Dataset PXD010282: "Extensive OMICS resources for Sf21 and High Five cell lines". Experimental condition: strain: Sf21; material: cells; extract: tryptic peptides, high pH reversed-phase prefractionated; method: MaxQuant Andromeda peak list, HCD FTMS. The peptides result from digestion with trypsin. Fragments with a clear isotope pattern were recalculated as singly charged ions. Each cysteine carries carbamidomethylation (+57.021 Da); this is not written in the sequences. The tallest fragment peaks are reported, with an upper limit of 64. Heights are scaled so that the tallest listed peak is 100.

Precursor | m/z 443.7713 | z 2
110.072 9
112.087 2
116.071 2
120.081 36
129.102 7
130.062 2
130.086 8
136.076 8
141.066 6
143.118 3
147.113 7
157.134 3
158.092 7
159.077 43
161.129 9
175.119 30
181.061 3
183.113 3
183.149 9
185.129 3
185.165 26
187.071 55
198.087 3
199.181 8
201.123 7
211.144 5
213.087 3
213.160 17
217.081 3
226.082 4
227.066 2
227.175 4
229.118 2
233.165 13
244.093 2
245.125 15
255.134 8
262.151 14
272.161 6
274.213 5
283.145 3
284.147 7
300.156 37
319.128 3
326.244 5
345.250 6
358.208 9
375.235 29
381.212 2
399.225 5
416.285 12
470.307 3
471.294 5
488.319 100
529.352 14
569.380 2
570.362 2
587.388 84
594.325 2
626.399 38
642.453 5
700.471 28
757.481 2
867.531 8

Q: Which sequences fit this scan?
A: DALVLLSR
Conf.: almost certain, 99%

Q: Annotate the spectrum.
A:
* 112.087 = R-NH3 immonium
* 157.134 = int(AL-CO)
* 158.092 = y1-NH3
* 159.077 = a2
* 175.119 = y1
* 183.113 = int(LS-H2O)
* 185.129 = int(AL)
* 185.165 = int(LV-CO)
* 187.071 = b2
* 199.181 = int(LL-CO)
* 201.123 = int(LS)
* 213.160 = int(LV)
* 227.175 = int(LL)
* 245.125 = y2-NH3
* 262.151 = y2
* 272.161 = a3
* 300.156 = b3
* 326.244 = int(LVL)
* 358.208 = y3-NH3
* 375.235 = y3
* 381.212 = b4-H2O
* 399.225 = b4
* 470.307 = y4-H2O
* 471.294 = y4-NH3
* 488.319 = y4
* 569.380 = y5-H2O
* 570.362 = y5-NH3
* 587.388 = y5
* 700.471 = y6

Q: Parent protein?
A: O-glucosyltransferase rumi homolog (LOC118262465, A0A9R0CUE8, Spodoptera frugiperda), residues 233 to 240.